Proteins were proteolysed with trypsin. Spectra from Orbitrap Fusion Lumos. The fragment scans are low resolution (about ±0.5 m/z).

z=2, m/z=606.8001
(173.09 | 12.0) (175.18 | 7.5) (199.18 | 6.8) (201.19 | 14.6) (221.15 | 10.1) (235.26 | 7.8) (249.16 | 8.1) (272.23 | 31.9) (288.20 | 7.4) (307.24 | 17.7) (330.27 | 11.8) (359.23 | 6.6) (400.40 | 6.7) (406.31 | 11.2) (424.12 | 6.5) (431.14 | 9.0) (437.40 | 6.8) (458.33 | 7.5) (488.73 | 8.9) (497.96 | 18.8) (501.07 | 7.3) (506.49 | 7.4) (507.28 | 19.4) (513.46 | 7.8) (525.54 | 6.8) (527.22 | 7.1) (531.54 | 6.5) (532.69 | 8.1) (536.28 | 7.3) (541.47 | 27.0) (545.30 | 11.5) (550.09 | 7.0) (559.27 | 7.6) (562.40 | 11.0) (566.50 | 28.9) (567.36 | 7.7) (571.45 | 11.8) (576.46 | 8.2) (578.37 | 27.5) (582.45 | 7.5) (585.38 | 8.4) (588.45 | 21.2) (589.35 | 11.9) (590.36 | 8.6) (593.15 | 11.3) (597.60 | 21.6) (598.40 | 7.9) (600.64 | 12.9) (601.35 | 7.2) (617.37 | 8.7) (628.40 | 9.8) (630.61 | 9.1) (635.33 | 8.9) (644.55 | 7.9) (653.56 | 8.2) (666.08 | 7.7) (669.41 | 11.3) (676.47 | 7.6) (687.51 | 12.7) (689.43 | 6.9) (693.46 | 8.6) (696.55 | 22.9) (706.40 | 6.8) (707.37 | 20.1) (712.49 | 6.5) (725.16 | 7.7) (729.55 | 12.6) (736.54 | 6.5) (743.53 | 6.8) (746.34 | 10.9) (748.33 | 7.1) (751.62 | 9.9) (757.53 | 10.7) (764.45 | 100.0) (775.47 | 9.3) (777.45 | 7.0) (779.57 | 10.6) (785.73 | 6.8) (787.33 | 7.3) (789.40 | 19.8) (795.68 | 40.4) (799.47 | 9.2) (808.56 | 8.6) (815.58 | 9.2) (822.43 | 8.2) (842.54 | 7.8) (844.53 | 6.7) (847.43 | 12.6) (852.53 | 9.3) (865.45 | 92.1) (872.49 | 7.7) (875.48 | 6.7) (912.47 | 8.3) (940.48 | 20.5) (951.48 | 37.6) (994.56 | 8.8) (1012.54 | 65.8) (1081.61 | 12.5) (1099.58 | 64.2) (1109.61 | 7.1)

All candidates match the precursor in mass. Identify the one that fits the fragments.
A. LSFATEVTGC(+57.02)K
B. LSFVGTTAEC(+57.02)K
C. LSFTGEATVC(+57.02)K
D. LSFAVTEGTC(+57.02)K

Candidate C. Series b and y, matched ions: 9 for A, 10 for B, 14 for C and 8 for D.

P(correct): 0.99
Peaks accounted for: b2 201.19; y2 307.24; b3-H2O 330.27; y3 406.31; y4 507.28; y5 578.37; b6-H2O 617.37; b6 635.33; y6-H2O 689.43; b7 706.40; y6 707.37; y7 764.45; b8-H2O 789.40; y8-H2O 847.43; y8 865.45; y9-H2O 994.56; y9 1012.54; y10 1099.58